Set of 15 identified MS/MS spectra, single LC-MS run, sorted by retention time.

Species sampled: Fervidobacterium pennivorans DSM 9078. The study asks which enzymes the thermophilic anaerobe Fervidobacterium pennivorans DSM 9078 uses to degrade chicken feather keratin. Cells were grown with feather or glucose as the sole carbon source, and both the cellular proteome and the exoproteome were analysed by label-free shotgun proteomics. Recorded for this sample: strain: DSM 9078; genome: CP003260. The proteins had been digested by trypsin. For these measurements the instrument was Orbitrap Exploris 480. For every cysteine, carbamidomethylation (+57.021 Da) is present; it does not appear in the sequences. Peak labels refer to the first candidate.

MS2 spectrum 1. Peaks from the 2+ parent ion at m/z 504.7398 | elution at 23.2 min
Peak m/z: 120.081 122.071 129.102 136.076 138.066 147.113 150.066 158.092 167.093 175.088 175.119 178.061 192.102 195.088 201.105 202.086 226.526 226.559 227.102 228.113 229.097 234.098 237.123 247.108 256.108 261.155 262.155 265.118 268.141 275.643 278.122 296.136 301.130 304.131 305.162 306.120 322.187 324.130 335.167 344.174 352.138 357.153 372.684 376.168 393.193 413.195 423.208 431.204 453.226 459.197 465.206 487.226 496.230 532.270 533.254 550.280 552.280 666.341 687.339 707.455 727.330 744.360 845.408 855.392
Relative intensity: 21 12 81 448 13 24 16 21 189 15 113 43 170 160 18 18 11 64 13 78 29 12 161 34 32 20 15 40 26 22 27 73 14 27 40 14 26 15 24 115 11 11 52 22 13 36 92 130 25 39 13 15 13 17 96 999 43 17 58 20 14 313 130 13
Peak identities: {"y1": 175.119, "y2": 322.187, "y3": 453.226, "y4": 550.280, "y4^2": 275.643, "y5": 687.339, "y5^2": 344.174, "y6": 744.360, "y6^2": 372.684, "y7": 845.408, "y7^2": 423.208, "b2": 265.118, "b4": 459.197, "y1-NH3": 158.092, "y2-NH3": 305.162, "y4-H2O": 532.270, "y4-NH3": 533.254, "y6-NH3": 727.330, "b2-H2O": 247.108, "b3-H2O": 304.131, "a2": 237.123, "a4": 431.204, "p-NH3^2": 496.230, "int. GH-CO": 167.093, "int. GH": 195.088, "int. TGH-H2O": 278.122, "int. TGH": 296.136, "int. PMF": 376.168, "F immonium": 120.081, "Y immonium": 136.076}
What it could be:
1) YTGHPMFR, almost certain, 99%
Precursor error: +0.3 ppm

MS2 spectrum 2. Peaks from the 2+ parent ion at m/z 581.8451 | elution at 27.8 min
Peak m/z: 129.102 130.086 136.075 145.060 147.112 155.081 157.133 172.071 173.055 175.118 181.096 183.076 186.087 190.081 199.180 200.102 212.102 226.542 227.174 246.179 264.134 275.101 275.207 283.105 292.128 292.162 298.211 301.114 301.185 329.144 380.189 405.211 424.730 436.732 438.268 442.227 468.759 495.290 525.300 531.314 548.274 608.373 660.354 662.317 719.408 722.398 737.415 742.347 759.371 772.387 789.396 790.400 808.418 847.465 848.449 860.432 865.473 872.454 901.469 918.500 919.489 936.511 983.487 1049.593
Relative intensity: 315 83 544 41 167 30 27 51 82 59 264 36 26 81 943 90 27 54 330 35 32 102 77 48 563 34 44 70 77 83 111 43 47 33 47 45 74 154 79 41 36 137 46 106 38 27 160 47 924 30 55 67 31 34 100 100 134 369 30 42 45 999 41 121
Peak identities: {"y1": 147.112, "y2": 275.207, "y3": 438.268, "y4": 495.290, "y5": 608.373, "y6": 737.415, "y7": 865.473, "y8": 936.511, "y8^2": 468.759, "y9": 1049.593, "y9^2": 525.300, "b2": 227.174, "b3": 298.211, "y1-H2O": 129.102, "y1-NH3": 130.086, "y6-H2O": 719.408, "y7-H2O": 847.465, "y7-NH3": 848.449, "y7-NH3^2": 424.730, "y8-H2O": 918.500, "y8-NH3": 919.489, "a2": 199.180, "int. AQ": 200.102, "int. YK": 292.162, "int. AQE": 329.144, "int. IAQE": 442.227, "Y immonium": 136.075}
What it could be:
1) IIAQEIGYKK, almost certain, 99%
Precursor error: -0.1 ppm
Probably co-isolated: DGQAEEGDLVK, charge 2, m/z 580.77; its peaks: b2 173.055, y2 246.179, b3 301.114, y5 531.314, y6 660.354, y7 789.396, y8 860.432

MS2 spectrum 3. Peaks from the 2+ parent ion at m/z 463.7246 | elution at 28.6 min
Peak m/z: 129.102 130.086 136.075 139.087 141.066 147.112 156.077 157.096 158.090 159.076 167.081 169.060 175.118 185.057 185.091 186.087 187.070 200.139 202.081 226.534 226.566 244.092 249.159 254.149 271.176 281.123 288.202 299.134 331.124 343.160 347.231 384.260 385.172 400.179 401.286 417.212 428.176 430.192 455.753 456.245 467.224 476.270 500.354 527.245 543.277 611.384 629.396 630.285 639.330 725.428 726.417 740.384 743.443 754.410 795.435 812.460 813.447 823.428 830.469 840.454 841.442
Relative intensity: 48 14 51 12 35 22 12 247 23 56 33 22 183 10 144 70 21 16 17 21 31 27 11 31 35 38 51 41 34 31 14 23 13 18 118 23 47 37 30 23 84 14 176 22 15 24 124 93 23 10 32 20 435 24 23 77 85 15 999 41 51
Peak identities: {"y1": 147.112, "y3": 347.231, "y4": 476.270, "y5": 639.330, "y6": 740.384, "b2": 187.070, "y1-H2O": 129.102, "y1-NH3": 130.086, "b2-H2O": 169.060, "a2": 159.076, "Y immonium": 136.075}
What it could be:
1) DATYESLK, highly likely, 90%
Precursor error: -5.0 ppm
Probably co-isolated: PSNEVIIR, charge 2, m/z 464.26; its peaks: y1 175.118, b2 185.091, y2 288.202, b3 299.134, y3 401.286, b4 428.176, y4 500.354, b5 527.245, y5 629.396, y6 743.443, y7 830.469

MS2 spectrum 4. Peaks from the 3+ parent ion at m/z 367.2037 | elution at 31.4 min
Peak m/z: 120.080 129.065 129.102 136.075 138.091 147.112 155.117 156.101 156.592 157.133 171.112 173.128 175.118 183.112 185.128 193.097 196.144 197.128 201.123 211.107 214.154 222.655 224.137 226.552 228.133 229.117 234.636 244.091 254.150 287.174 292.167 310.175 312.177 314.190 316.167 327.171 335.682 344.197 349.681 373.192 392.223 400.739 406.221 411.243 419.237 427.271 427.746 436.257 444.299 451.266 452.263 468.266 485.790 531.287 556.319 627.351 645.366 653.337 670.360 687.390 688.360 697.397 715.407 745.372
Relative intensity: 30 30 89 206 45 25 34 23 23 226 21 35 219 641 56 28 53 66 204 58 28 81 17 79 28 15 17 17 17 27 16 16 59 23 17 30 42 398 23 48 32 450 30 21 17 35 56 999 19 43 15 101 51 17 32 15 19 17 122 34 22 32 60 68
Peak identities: {"y1": 175.118, "y2": 312.177, "y2^2": 156.592, "y3": 411.243, "y4": 468.266, "y4^2": 234.636, "y5^2": 316.167, "y6": 688.360, "y7": 745.372, "y7^2": 373.192, "b2-H2O": 224.137, "b5-H2O": 451.266, "a2": 214.154, "Y immonium": 136.075}
What it could be:
1) QILGGYGVHR, almost certain, 99%
Precursor error: -3.8 ppm

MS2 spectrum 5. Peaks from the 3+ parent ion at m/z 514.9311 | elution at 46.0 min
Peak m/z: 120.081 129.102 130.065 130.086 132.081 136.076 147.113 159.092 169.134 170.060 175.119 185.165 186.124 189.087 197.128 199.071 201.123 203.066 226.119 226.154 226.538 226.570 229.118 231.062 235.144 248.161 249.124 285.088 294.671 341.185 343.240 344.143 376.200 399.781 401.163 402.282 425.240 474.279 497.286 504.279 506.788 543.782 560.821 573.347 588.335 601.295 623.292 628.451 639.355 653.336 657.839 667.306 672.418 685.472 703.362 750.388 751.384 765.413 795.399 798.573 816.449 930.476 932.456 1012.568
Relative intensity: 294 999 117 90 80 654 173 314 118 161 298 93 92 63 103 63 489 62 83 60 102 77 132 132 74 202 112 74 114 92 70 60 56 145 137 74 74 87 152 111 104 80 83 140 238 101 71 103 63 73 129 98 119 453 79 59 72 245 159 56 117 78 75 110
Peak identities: {"y1": 175.119, "y3^2": 226.119, "y5": 667.306, "y6": 795.399, "y8^2": 543.782, "y9^2": 601.295, "y10^2": 657.839, "b2": 229.118, "a2": 201.123, "F immonium": 120.081, "Y immonium": 136.076}
What it could be:
1) DLLDYKKESFER, almost certain, 99%
Precursor error: -0.7 ppm
Probably co-isolated: WDTEPVIDPKDTK, charge 3, m/z 515.26; its peaks: y1 147.113, y2 248.161, y5 588.335, y6 703.362, y7 816.449, y9 1012.568

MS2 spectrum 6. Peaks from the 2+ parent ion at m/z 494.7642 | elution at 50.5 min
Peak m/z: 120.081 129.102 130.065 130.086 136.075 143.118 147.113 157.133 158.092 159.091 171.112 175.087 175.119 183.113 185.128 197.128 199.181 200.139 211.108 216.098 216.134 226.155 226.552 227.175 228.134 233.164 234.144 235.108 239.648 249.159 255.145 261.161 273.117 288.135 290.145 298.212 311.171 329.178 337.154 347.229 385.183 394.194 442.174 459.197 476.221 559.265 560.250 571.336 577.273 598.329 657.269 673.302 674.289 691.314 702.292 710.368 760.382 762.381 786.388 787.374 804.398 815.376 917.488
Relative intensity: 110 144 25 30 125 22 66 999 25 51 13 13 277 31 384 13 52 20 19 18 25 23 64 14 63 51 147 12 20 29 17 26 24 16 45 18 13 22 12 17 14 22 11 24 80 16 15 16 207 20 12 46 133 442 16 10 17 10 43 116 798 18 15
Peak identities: {"y1": 175.119, "y2": 290.145, "y3": 476.221, "y4": 577.273, "y5": 691.314, "y6": 804.398, "y7": 917.488, "b2": 185.128, "b3": 298.212, "y1-NH3": 158.092, "y2-NH3": 273.117, "y3-NH3": 459.197, "y4-H2O": 559.265, "y4-NH3": 560.250, "y5-H2O": 673.302, "y5-NH3": 674.289, "y5-H2O^2": 337.154, "y6-H2O": 786.388, "y6-NH3": 787.374, "a2": 157.133, "int. IL-CO": 199.181, "int. LN-CO": 200.139, "int. NT": 216.098, "int. IL": 227.175, "int. LN": 228.134, "int. TW": 288.135, "int. LNT-H2O": 311.171, "int. LNT": 329.178, "W immonium": 159.091}
What it could be:
1) AILNTWDR, almost certain, 99%
Precursor error: +0.1 ppm

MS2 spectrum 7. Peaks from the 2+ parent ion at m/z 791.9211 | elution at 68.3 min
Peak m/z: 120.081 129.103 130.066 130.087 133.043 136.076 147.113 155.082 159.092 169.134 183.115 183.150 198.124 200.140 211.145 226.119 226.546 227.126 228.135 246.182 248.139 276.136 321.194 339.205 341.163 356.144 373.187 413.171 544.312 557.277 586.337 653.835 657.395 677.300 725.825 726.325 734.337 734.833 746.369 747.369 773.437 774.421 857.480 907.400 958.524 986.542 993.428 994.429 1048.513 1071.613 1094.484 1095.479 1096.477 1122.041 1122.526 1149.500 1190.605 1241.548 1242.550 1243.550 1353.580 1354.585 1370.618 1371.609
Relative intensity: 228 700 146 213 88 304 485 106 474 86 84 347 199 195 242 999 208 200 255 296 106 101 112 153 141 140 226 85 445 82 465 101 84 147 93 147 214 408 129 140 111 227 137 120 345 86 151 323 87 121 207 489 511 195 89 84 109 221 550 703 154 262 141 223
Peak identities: {"y1": 147.113, "y5": 544.312, "y6": 657.395, "y8": 857.480, "y9": 958.524, "y10": 1071.613, "y1-NH3": 130.087, "a2": 129.103}
What it could be:
1) VGPEEITAEIPNVSK, highly likely, 90%
Precursor error: +1.7 ppm
Probably co-isolated: LPQFTSCCPGWVK, charge 2, m/z 790.37; its peaks: b2 211.145, y2 246.182, b3 339.205, y5 586.337, y6 746.369, y8 993.428, y9 1094.484, y10 1241.548

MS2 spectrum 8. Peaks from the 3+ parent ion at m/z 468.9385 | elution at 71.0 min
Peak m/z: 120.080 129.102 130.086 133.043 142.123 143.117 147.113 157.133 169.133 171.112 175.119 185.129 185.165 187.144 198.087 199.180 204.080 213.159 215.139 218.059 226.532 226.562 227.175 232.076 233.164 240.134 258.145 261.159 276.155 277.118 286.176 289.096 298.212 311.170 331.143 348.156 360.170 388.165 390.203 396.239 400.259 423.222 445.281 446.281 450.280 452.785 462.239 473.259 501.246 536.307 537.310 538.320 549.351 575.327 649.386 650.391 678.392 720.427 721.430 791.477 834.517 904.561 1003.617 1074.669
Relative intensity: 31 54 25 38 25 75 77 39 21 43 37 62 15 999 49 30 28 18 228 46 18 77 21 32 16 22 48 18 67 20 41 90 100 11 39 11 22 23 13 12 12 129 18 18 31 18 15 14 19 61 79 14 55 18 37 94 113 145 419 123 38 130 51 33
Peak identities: {"y1": 175.119, "y3": 450.280, "y4": 549.351, "y5": 678.392, "y6": 791.477, "y6^2": 396.239, "y7": 904.561, "y7^2": 452.785, "y8": 1003.617, "y9": 1074.669, "b2": 171.112, "b3": 331.143, "b5": 501.246, "a2": 143.117, "F immonium": 120.080, "C(cam) immonium": 133.043}
What it could be:
1) IGCAVIIEVFKR, almost certain, 99%
Precursor error: -1.6 ppm

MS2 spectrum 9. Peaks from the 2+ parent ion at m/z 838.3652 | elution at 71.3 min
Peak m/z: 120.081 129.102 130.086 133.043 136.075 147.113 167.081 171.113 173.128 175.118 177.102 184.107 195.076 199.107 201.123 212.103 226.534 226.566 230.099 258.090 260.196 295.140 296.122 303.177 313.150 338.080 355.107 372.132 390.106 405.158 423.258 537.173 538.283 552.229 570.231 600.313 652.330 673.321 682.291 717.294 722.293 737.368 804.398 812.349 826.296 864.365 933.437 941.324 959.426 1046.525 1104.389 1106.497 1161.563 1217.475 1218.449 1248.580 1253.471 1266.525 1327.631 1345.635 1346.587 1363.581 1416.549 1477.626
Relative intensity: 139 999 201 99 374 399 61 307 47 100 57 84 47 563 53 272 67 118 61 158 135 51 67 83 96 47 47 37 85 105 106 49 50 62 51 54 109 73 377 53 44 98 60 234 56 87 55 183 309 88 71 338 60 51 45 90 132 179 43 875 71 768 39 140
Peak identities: {"y1": 147.113, "y2": 260.196, "y3": 423.258, "y4": 538.283, "y5": 652.330, "y6": 812.349, "y7": 959.426, "y8": 1106.497, "y9": 1266.525, "y10": 1363.581, "y10^2": 682.291, "y11": 1477.626, "b2": 199.107, "b3": 313.150, "b5": 570.231, "b6": 717.294, "b7": 864.365, "b10": 1253.471, "y1-H2O": 129.102, "y1-NH3": 130.086, "b3-H2O": 295.140, "b3-NH3": 296.122, "b5-H2O": 552.229, "a2": 171.113, "int. PN-CO": 184.107, "int. PN": 212.103, "int. PC": 258.090, "int. NPC": 372.132, "int. CND": 390.106, "int. PCF": 405.158, "int. FCND": 537.173, "int. PCFFCN": 826.296, "F immonium": 120.081, "C(cam) immonium": 133.043, "Y immonium": 136.075}
What it could be:
1) TPNPCFFCNDYIK, almost certain, 99%
Precursor error: -0.7 ppm

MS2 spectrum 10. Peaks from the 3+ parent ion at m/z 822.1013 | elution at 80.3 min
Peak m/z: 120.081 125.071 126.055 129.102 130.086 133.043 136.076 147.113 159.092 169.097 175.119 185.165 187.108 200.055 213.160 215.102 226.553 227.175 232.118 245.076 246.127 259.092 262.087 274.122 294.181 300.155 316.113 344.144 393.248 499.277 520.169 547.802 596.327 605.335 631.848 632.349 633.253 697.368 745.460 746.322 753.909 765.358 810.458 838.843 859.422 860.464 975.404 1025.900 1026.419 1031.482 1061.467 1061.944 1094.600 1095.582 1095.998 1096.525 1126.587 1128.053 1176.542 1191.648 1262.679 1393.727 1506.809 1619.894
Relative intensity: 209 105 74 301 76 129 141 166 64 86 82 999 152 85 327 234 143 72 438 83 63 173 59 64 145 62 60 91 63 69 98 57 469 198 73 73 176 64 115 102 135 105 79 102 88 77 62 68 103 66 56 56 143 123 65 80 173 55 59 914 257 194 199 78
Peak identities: {"y1": 175.119, "y6": 745.460, "y8^2": 499.277, "y9": 1094.600, "y9^2": 547.802, "y10": 1191.648, "y10^2": 596.327, "y11": 1262.679, "y11^2": 631.848, "y12": 1393.727, "y12^2": 697.368, "y13": 1506.809, "y13^2": 753.909, "y14": 1619.894, "y14^2": 810.458, "y20^2": 1126.587, "b2": 213.160, "a2": 185.165, "int. AP": 169.097, "int. VS": 187.108, "int. LI": 227.175, "int. DAL": 300.155, "y11^2 isotope": 632.349}
What it could be:
1) LVSDMDALILMAPPHDKITVER, highly likely, 90%
Precursor error: -1.8 ppm

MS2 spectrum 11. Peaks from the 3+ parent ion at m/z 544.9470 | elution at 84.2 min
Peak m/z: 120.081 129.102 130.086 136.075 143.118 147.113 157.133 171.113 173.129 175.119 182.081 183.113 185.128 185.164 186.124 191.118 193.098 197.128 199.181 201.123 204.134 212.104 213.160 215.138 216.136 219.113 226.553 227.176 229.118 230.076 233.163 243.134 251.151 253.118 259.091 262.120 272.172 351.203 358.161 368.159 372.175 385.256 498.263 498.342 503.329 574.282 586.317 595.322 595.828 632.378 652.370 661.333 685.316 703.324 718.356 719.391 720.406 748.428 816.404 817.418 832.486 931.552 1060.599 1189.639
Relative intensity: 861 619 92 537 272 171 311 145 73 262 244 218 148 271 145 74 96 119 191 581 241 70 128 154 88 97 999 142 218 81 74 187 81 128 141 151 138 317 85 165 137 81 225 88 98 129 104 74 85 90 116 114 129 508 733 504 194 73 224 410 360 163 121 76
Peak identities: {"y1": 147.113, "y2": 204.134, "y3": 351.203, "y5": 661.333, "y6": 718.356, "y7": 817.418, "b2": 216.136, "b6": 574.282, "b7": 703.324, "b8": 816.404, "y1-H2O": 129.102, "y1-NH3": 130.086, "y2-H2O": 186.124, "b7-H2O": 685.316, "int. GYF": 368.159, "int. EEI": 372.175, "F immonium": 120.081, "Y immonium": 136.075}
What it could be:
1) SKGTAEEIVGYFFGK, almost certain, 99%
Precursor error: -0.2 ppm
Probably co-isolated: EVVLEEVLSESLKR, charge 3, m/z 543.97; its peaks: y1 175.119, b2 229.118, y4 503.329, y7 832.486, y8 931.552, y9 1060.599, y10 1189.639

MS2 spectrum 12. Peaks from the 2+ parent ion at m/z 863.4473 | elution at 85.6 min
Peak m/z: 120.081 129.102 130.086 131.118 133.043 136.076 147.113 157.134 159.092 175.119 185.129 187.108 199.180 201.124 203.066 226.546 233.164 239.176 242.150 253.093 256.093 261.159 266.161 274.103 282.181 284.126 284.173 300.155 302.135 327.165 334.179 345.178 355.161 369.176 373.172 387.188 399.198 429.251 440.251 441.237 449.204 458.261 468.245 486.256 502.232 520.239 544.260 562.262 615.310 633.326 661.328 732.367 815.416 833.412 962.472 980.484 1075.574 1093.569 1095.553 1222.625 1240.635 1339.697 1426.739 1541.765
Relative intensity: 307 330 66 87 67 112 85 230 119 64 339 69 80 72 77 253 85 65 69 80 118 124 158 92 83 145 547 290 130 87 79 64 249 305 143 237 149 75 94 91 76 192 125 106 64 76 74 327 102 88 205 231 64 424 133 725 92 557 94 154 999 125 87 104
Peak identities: {"y1": 147.113, "y2": 284.173, "y3": 399.198, "y4": 562.262, "y5": 661.328, "y6": 732.367, "y7": 833.412, "y8": 980.484, "y9": 1093.569, "y10": 1240.635, "y11": 1339.697, "y12": 1426.739, "y13": 1541.765, "b2": 185.129, "b3": 300.155, "b4": 387.188, "b5": 486.256, "b6": 633.326, "y1-H2O": 129.102, "y1-NH3": 130.086, "y2-H2O": 266.161, "y8-H2O": 962.472, "y10-H2O": 1222.625, "b4-H2O": 369.176, "b5-H2O": 468.245, "b6-H2O": 615.310, "a2": 157.134, "a5": 458.261, "int. SV": 187.108, "int. DS": 203.066, "int. FL-CO": 233.164, "int. DH": 253.093, "int. ADS-H2O": 256.093, "int. FL": 261.159, "int. ADS": 274.103, "int. DSV-H2O": 284.126, "int. DSV": 302.135, "int. SVF": 334.179, "int. ADSV": 373.172, "int. DSVF": 449.204, "F immonium": 120.081, "Y immonium": 136.076}
What it could be:
1) IADSVFLFTAVYDHK, almost certain, 99%
Precursor error: +1.5 ppm

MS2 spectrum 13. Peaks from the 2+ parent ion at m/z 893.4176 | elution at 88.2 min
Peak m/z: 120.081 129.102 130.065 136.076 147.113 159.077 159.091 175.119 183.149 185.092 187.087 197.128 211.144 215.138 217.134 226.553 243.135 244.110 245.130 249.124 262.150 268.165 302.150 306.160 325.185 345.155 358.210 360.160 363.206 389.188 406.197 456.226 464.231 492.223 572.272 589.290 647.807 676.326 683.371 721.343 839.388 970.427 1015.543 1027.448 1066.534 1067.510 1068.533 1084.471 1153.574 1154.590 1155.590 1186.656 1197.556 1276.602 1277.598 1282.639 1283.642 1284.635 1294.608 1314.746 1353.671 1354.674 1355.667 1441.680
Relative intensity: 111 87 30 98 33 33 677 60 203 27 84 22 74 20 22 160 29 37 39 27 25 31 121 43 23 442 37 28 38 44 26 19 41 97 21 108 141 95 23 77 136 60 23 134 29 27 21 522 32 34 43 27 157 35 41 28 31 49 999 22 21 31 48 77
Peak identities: {"y1": 175.119, "y2": 262.150, "y5": 589.290, "y6": 676.326, "y7": 839.388, "y8": 970.427, "y9": 1027.448, "y10": 1084.471, "y12^2": 647.807, "y13": 1441.680, "y13^2": 721.343, "b2": 159.077, "b3": 345.155, "b4": 492.223, "y5-NH3": 572.272, "a4": 464.231, "int. PI-CO": 183.149, "int. SP": 185.092, "int. PI": 211.144, "int. FP-CO": 217.134, "int. GW": 244.110, "int. FP": 245.130, "int. PIG": 268.165, "int. PIGG": 325.185, "int. FPI": 358.210, "int. PIGGM": 456.226, "F immonium": 120.081, "Y immonium": 136.076, "W immonium": 159.091}
What it could be:
1) TGWFPIGGMYSPETSR, almost certain, 99%
Precursor error: +0.8 ppm

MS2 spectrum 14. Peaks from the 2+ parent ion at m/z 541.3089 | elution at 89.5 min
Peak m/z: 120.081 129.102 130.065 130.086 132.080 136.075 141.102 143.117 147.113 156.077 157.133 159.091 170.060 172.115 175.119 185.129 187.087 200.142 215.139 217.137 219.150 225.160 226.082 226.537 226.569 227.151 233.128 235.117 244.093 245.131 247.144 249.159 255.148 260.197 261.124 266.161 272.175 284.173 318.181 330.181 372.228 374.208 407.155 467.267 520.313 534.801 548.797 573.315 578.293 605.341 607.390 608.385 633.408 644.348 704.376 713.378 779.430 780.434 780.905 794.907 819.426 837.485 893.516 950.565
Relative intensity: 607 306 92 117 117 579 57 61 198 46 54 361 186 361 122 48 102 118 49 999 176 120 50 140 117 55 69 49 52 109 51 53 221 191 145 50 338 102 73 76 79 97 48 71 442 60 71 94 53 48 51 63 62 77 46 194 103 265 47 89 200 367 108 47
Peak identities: {"y1": 147.113, "y2": 260.197, "y4": 520.313, "y7": 837.485, "y8": 950.565, "b2": 245.131, "y1-H2O": 129.102, "y1-NH3": 130.086, "a2": 217.137, "int. IGF": 318.181, "int. LPY": 374.208, "F immonium": 120.081, "Y immonium": 136.075}
What it could be:
1) MIGFLPYLK, almost certain, 99%
Precursor error: -0.9 ppm

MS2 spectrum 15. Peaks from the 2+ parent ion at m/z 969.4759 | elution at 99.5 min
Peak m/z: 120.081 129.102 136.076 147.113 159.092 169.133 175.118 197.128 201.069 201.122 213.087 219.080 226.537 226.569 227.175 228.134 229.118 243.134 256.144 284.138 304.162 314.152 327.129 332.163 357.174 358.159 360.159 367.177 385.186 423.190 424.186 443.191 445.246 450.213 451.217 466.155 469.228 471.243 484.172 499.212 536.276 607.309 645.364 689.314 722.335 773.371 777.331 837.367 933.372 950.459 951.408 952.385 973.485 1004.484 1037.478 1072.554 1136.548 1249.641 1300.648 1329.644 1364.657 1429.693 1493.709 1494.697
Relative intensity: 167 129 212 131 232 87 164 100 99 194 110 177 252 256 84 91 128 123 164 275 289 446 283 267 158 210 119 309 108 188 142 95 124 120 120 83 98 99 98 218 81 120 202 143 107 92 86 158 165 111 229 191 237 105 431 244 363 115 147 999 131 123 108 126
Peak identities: {"y1": 147.113, "y3": 423.190, "y4": 536.276, "y5": 607.309, "y6": 722.335, "y7": 837.367, "y8": 950.459, "y9": 1037.478, "y10": 1136.548, "y11": 1249.641, "y12": 1364.657, "y13": 1493.709, "b2": 219.080, "b3": 332.163, "b4": 445.246, "b6": 689.314, "y1-H2O": 129.102, "y7-CH4SO": 773.371, "y9-CH4SO": 973.485, "y10-CH4SO": 1072.554, "b2-H2O": 201.069, "b3-H2O": 314.152, "int. LED": 358.159, "int. ILED": 471.243}
What it could be:
1) MSILEDIVSLDDALM(ox)EK, almost certain, 99%
Precursor error: -0.0 ppm